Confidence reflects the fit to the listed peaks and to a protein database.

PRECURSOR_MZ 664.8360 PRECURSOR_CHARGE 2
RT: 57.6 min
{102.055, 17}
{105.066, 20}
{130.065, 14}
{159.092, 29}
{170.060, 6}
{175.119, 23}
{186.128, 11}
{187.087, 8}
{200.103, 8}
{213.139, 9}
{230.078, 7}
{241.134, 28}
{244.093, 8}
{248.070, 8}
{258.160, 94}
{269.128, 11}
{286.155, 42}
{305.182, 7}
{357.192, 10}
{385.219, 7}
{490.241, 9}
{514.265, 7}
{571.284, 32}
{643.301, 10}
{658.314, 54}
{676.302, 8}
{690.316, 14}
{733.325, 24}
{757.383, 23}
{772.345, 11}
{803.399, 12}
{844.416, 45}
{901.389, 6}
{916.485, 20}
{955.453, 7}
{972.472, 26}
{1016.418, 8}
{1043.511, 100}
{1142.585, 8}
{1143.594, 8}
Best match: WVAQSVSPSPDR [99%]
Formula: C58H89N17O19
Theoretical neutral mass: 1327.6521 Da
Precursor mass error: +4.0 ppm
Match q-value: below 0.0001
Precursor neutral mass: 1327.657 Da
Residues whose order the peaks leave open: P8-D11
Fragment matches:
1043.51,y10
258.16,a2
658.31,y6
844.42,y8
286.16,b2
571.28,y5
159.09,imm. W
972.47,y9
175.12,y1
757.38,y7
357.19,b3
1143.59,y11 isotope
1142.59,y11
200.10,int AQ
955.45,y9-NH3
Another precursor seems to contribute: GEGGILINSQGER, charge 2, m/z 665.34; its peaks: b3 244.09, y6 690.32, y7 803.40, y8 916.49

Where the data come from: The sample analysed here came from Mus musculus. Lysis in 100 mM sodium carbonate; 20,000 g pellet as membrane fraction solubilised in RIPA; FASP digestion with trypsin/LysC; nano-LC C18 EASY-Spray column on Q Exactive, label-free (LFQ). Sample details: strain: CT26; tumor type: colorectal cancer; extract: membrane-enriched fraction. The protein sample was treated with trypsin for digestion. MS/MS on Q Exactive, fragmentation by HCD.